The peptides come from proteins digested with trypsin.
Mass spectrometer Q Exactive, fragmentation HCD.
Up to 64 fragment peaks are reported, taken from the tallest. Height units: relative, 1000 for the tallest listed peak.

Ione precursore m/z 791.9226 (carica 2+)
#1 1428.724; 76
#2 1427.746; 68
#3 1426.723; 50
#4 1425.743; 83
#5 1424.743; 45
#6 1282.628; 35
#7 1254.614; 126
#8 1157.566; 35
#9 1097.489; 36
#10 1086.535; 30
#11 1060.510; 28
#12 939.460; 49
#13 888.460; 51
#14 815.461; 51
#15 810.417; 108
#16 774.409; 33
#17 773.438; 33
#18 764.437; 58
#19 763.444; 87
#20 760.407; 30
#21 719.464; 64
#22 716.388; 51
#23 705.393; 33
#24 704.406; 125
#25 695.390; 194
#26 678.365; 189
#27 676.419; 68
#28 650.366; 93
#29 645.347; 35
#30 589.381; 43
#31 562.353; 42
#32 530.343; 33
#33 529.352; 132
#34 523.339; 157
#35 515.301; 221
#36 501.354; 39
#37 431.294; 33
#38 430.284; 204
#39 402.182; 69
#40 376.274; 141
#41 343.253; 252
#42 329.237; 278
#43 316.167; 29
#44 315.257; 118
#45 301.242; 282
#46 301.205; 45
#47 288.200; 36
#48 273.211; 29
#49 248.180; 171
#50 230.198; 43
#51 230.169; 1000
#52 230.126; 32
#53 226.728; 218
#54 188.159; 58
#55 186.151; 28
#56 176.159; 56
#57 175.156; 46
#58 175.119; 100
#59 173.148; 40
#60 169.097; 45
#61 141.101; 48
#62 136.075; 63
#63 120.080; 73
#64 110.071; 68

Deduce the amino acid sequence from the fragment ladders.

Neutral mass 1581.831 Da (precursor m/z 791.9226, 2+).

In the y series, reading runs from the C-terminus and begins at water plus a proton (19.018):
y1 376.274: +357.256 = K(+229.16)
y2 523.339: +147.065 = F
y4 695.390: +172.051 = a gap consistent with D + G
y5 810.417: +115.027 = D
y6 939.460: +129.043 = E
y7 1086.535: +147.075 = F
y8 1157.566: +71.031 = A
y9 1254.614: +97.048 = P
From the final y ion to the full peptide (MH+): 328.22 = V with the terminal +229.16

In the b series, reading runs from the N-terminus and begins at a proton (1.007):
b1 329.237: +328.230 = V with the terminal +229.16
b? 773.438: +444.201 = a gap, not read here
b? 888.460: +115.022 = D
b? 1060.510: +172.050 = a gap consistent with D + G
Whole peptide (MH+, less water) minus the last b ion: 504.32 = a gap consistent with F + K(+229.16)

Putting the steps together: (+229.16)-VPAFED<172.050>FK(+229.16). This is not a full sequence.

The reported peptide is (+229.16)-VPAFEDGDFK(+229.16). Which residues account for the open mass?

GD weighs 172.048, for the gap of 172.050.
Peptide mass: 1581.844 Da (calculated).

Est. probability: 0.99
Ion assignments: 120.08 (imm. F) | 230.17 (tag ion) | 301.24 (a1+) | 316.17 (internal PAF) | 329.24 (b1+) | 376.27 (y1+) | 523.34 (y2+) | 678.37 (y4-NH3+) | 695.39 (y4+) | 773.44 (b5+) | 810.42 (y5+) | 888.46 (b6+) | 939.46 (y6+) | 1060.51 (b8+) | 1086.54 (y7+) | 1157.57 (y8+) | 1254.61 (y9+)